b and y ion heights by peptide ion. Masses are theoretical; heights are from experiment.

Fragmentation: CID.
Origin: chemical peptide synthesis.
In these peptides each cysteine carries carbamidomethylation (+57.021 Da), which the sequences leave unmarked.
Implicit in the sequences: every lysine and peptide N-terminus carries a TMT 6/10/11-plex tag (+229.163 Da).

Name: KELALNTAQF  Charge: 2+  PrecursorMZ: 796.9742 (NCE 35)
294.145 (2%)[y2] 507.342 (4%)[b5 2+]
564.363 (9%)[b6 2+] 587.428 (2%)[b1]
614.887 (15%)[b7 2+] 650.405 (23%)[b8 2+]
714.435 (100%)[b9 2+] 716.471 (5%)[b2]
829.555 (3%)[b3] 900.592 (6%)[b4]
1013.676 (8%)[b5] 1127.719 (5%)[b6]
1228.767 (3%)[b7] 1299.804 (8%)[b8]

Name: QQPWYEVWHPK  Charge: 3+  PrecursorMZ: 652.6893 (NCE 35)
305.697 (6%)[y3 2+] 358.229 (2%)[b1]
376.276 (10%)[y1] 398.737 (2%)[y4 2+]
448.271 (3%)[y5 2+] 473.328 (100%)[y2]
486.287 (10%)[b2] 512.792 (1%)[y6 2+]
594.324 (1%)[y7 2+] 610.387 (13%)[y3]
735.890 (3%)[y9 2+] 742.370 (25%)[b9 2+]
769.419 (10%)[b4] 790.896 (3%)[b10 2+]
796.467 (8%)[y4] 895.535 (1%)[y5]
932.483 (4%)[b5] 1061.525 (12%)[b6]
1160.594 (18%)[b7] 1346.673 (14%)[b8]

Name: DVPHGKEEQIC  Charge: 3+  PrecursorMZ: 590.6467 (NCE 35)
179.048 (7%)[y1] 292.133 (10%)[y2]
339.692 (14%)[b4 2+] 345.197 (21%)[b1]
368.203 (7%)[b5 2+] 444.266 (28%)[b2]
541.318 (14%)[b3] 546.832 (31%)[b6 2+]
549.234 (7%)[y4] 611.353 (28%)[b7 2+]
615.311 (10%)[y8 2+] 663.837 (14%)[y9 2+]
675.875 (62%)[b8 2+] 678.276 (17%)[y5]
713.372 (17%)[y10 2+] 739.904 (100%)[b9 2+]
796.446 (72%)[b10 2+] 1035.534 (3%)[y6]
1092.556 (14%)[y7]

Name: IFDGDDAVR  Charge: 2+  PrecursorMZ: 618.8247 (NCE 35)
175.119 (4%)[y1] 230.629 (19%)[y4 2+]
274.187 (1%)[y2] 316.654 (1%)[y6 2+]
343.254 (21%)[b1] 345.224 (60%)[y3]
460.251 (77%)[y4] 490.323 (10%)[b2]
575.278 (4%)[y5] 605.350 (100%)[b3]
632.300 (77%)[y6] 662.371 (2%)[b4]
747.327 (8%)[y7] 777.398 (66%)[b5]
892.425 (69%)[b6] 894.395 (34%)[y8]
963.462 (22%)[b7] 1062.531 (19%)[b8]

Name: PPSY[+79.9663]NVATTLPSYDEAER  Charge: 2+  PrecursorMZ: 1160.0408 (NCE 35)
375.199 (4%)[y3] 504.241 (18%)[y4]
511.308 (1%)[b3] 619.268 (6%)[y5]
754.337 (2%)[b4] 782.332 (4%)[y6]
783.376 (1%)[y14 2+] 868.380 (10%)[b5]
869.364 (11%)[y7] 904.891 (3%)[y15 2+]
948.407 (12%)[y16 2+] 966.416 (100%)[y8]
967.449 (75%)[b6] 996.933 (2%)[y17 2+]
1038.486 (19%)[b7] 1079.500 (26%)[y9]
1139.534 (4%)[b8] 1180.548 (12%)[y10]
1240.581 (2%)[b9] 1281.596 (15%)[y11]
1352.633 (14%)[y12] 1353.665 (24%)[b10]
1451.701 (4%)[y13] 1565.744 (2%)[y14]
1808.774 (2%)[y15] 1815.840 (10%)[b14]
1895.806 (2%)[y16] 1944.883 (2%)[b15]
1992.859 (3%)[y17]

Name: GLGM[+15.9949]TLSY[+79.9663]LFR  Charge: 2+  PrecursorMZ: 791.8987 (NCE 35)
287.192 (39%)[b1] 322.187 (19%)[y2]
400.276 (74%)[b2] 435.271 (15%)[y3]
457.297 (60%)[b3] 490.236 (2%)[y7 2+]
592.265 (4%)[y9 2+] 604.333 (33%)[b4]
648.807 (3%)[y10 2+] 678.301 (26%)[y4]
705.380 (42%)[b5] 765.333 (100%)[y5]
818.464 (66%)[b6] 878.417 (70%)[y6]
905.496 (26%)[b7] 979.465 (80%)[y7]
1126.500 (18%)[y8] 1148.526 (20%)[b8]
1183.522 (47%)[y9] 1261.610 (35%)[b9]
1296.606 (18%)[y10] 1408.678 (64%)[b10]

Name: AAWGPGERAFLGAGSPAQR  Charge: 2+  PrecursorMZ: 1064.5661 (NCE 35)
301.207 (10%)[b1] 372.244 (40%)[b2]
471.267 (20%)[y4] 558.299 (40%)[y5]
615.345 (60%)[b4] 615.839 (20%)[y12 2+]
636.838 (15%)[b10 2+] 680.360 (35%)[y13 2+]
686.358 (15%)[y7] 693.380 (10%)[b11 2+]
708.871 (5%)[y14 2+] 721.891 (15%)[b12 2+]
743.379 (35%)[y8] 757.397 (30%)[y15 2+]
769.419 (15%)[b6] 785.908 (40%)[y16 2+]
829.436 (45%)[b15 2+] 856.464 (25%)[y9]
877.962 (15%)[b16 2+] 878.948 (25%)[y17 2+]
898.462 (75%)[b7] 913.481 (25%)[b17 2+]
914.466 (40%)[y18 2+] 977.510 (100%)[b18 2+]
1003.532 (60%)[y10] 1054.563 (60%)[b8]
1074.569 (55%)[y11] 1125.600 (15%)[b9]
1230.670 (45%)[y12] 1272.669 (20%)[b10]
1359.713 (10%)[y13] 1385.753 (30%)[b11]
1442.774 (15%)[b12] 1513.811 (30%)[b13]
1570.833 (25%)[b14] 1657.865 (40%)[b15]
1754.918 (5%)[b16] 1756.888 (5%)[y17]
1825.955 (10%)[b17] 1954.013 (70%)[b18]

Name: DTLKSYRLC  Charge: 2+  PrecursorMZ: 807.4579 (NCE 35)
345.197 (19%)[b1] 446.245 (3%)[b2]
448.234 (3%)[y3] 458.797 (3%)[b4 2+]
502.313 (2%)[b5 2+] 528.297 (5%)[y6 2+]
559.329 (4%)[b3] 583.845 (7%)[b6 2+]
584.839 (4%)[y7 2+] 611.297 (6%)[y4]
635.363 (100%)[y8 2+] 661.895 (55%)[b7 2+]
698.329 (13%)[y5] 718.437 (20%)[b8 2+]
916.587 (8%)[b4] 1003.619 (4%)[b5]
1055.587 (8%)[y6] 1166.682 (4%)[b6]
1168.671 (5%)[y7] 1269.719 (20%)[y8]